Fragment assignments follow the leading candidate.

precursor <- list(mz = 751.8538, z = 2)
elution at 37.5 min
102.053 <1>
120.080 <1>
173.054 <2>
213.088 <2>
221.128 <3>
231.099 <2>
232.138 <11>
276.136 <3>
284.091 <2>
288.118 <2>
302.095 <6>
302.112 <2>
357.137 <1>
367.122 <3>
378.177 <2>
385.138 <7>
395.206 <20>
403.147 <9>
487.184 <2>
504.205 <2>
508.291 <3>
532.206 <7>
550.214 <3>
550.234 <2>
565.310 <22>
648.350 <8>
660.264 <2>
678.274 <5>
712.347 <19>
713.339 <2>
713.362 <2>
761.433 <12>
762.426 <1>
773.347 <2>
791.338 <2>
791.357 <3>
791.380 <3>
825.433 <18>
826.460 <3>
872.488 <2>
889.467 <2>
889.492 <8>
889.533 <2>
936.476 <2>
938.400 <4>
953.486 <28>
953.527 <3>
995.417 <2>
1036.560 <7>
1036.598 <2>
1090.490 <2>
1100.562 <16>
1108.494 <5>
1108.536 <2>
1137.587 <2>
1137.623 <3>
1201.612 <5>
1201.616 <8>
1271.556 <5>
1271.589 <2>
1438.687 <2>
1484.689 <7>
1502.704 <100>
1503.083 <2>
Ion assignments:
y2 +GR	232.14
y3 +Y	395.21
y4 +L	508.29
y5 +G	565.31
y6 +M(ox)	712.35
y7 +L	825.43
y8 +Q	953.49
y9 +F	1100.56
y10 +T	1201.61
b2 +DG	173.05
b3 +E	302.10
b4 +T	403.15
b5 +F	550.21
b6 +Q	678.27
b7 +L	791.36
b8 +M(ox)	938.40
b9 +G	995.42
b10 +L	1108.49
b11 +Y	1271.56
y3-NH3	378.18
y6-CH4SO	648.35
y7-CH4SO	761.43
y8-CH4SO	889.49
y8-NH3	936.48
y9-CH4SO	1036.56
b3-H2O	284.09
b4-H2O	385.14
b5-H2O	532.21
b6-H2O	660.26
b7-H2O	773.35
b10-H2O	1090.49
parent	1502.70
ET-H2O internal	213.09
ET internal	231.10
FQ internal	276.14
GET internal	288.12
imm. F	120.08
Matches: {"DGETFQLM(ox)GLYGR": "very high, 99%"}
Modified residues: oxidation on M8 | Formula: C65H99N17O22S | Precursor mass error: +3.9 ppm | Matched intensity: 84% | Backbone bonds with an ion: 10 of 12 | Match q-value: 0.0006

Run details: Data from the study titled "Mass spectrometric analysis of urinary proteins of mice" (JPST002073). Source organism: Mus musculus. Protease used: trypsin. Instrument: TripleTOF 5600.